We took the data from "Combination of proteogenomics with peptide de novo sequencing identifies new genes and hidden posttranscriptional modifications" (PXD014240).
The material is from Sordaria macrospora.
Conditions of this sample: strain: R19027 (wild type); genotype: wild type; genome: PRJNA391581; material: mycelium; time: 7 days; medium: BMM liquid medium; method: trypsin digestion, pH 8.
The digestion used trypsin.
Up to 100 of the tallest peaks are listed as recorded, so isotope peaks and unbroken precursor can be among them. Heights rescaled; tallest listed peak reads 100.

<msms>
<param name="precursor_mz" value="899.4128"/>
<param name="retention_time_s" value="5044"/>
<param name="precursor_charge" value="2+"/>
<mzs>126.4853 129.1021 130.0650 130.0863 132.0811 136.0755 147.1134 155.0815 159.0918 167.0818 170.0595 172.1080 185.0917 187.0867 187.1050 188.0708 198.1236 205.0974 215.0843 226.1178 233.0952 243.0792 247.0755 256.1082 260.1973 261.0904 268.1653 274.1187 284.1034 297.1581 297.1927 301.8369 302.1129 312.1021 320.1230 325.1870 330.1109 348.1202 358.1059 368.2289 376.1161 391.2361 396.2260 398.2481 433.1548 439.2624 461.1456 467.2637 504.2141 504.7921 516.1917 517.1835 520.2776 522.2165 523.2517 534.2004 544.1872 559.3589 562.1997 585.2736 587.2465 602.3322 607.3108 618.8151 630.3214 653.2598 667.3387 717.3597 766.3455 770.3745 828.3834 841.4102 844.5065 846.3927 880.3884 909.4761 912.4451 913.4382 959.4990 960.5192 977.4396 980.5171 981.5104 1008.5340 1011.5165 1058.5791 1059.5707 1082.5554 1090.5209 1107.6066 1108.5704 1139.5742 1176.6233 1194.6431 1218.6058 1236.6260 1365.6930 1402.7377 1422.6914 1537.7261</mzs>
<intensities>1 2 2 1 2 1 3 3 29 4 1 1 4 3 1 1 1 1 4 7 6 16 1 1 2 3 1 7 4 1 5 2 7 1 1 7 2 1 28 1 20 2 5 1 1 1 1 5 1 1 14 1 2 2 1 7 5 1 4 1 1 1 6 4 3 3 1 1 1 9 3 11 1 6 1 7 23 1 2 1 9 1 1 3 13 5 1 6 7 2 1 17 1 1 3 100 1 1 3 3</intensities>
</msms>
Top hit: EMDWPGAVAAYSEMIK
Confidence: 0.99
Could also be: none
Calculated mass: 1796.8113 Da | Precursor mass error: -0.2 ppm | Backbone bonds with an ion: 14 of 15 | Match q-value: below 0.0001 | Protein: STI1 domain-containing protein (SMACR_01394, A0A8S8ZUE7) | Residues: 397-412 | Taxon: Sordaria macrospora | Neutral mass: 1796.811 Da
Marked peaks:
- y_1-H2O, 129.1021
- y_1-NH3, 130.0863
- immonium Y, 136.0755
- y_1, 147.1134
- int(PG), 155.0815
- immonium W, 159.0918
- int(PGA), 226.1178
- a_2, 233.0952
- b_2-H2O, 243.0792
- int(MD), 247.0755
- y_2, 260.1973
- b_2, 261.0904
- int(DW-CO), 274.1187
- int(DW), 302.1129
- int(PGAV), 325.1870
- a_3, 348.1202
- b_3-H2O, 358.1059
- b_3, 376.1161
- y_3, 391.2361
- int(PGAVA), 396.2260
- int(MDW), 433.1548
- int(PGAVAA), 467.2637
- y_4, 520.2776
- a_4, 534.2004
- b_4-H2O, 544.1872
- b_4, 562.1997
- y_5, 607.3108
- y_12²⁺, 618.8151
- y_6, 770.3745
- y_7, 841.4102
- y_8, 912.4451
- y_9, 1011.5165
- y_10, 1082.5554
- y_11, 1139.5742
- y_12-H2O, 1218.6058
- y_12, 1236.6260
- y_13, 1422.6914
- y_14, 1537.7261